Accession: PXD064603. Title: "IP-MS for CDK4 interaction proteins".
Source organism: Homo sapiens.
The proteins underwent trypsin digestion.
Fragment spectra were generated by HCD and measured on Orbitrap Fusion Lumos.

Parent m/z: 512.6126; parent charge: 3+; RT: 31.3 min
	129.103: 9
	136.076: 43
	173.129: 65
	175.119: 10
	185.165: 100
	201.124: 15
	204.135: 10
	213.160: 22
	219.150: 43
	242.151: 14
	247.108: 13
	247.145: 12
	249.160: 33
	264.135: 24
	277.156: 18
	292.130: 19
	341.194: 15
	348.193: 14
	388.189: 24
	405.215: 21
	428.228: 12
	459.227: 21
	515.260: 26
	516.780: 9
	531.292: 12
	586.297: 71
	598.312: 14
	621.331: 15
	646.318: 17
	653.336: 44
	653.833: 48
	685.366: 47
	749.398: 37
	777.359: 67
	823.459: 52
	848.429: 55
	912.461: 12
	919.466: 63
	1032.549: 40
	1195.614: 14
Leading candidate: VIQYLAYVASSH(cam)K (65%); alternatively VIQYLAYVASSHK(cam) (10%)
Neutral mass: 1534.816 Da
Fragment ions (top candidate):
	129.103: 9 y1-H2O
	136.076: 43 imm. Y
	173.129: 65 unknown
	175.119: 10 unknown
	185.165: 100 a2
	201.124: 15 unknown
	204.135: 10 unknown
	213.160: 22 b2
	219.150: 43 unknown
	242.151: 14 int(IQ)
	247.108: 13 unknown
	247.145: 12 unknown
	249.160: 33 int(YL-CO)
	264.135: 24 int(QY-CO)
	277.156: 18 int(YL)
	292.130: 19 int(QY)
	341.194: 15 y2
	348.193: 14 int(YLA)
	388.189: 24 unknown
	405.215: 21 int(IQY)
	428.228: 12 y3
	459.227: 21 unknown
	515.260: 26 y4
	516.780: 9 y9++
	531.292: 12 unknown
	586.297: 71 y5
	598.312: 14 y10++
	621.331: 15 unknown
	646.318: 17 unknown
	653.336: 44 y11-H2O++
	653.833: 48 y11-NH3++
	685.366: 47 y6
	749.398: 37 unknown
	777.359: 67 unknown
	823.459: 52 unknown
	848.429: 55 y7
	912.461: 12 unknown
	919.466: 63 y8
	1032.549: 40 y9
	1195.614: 14 unknown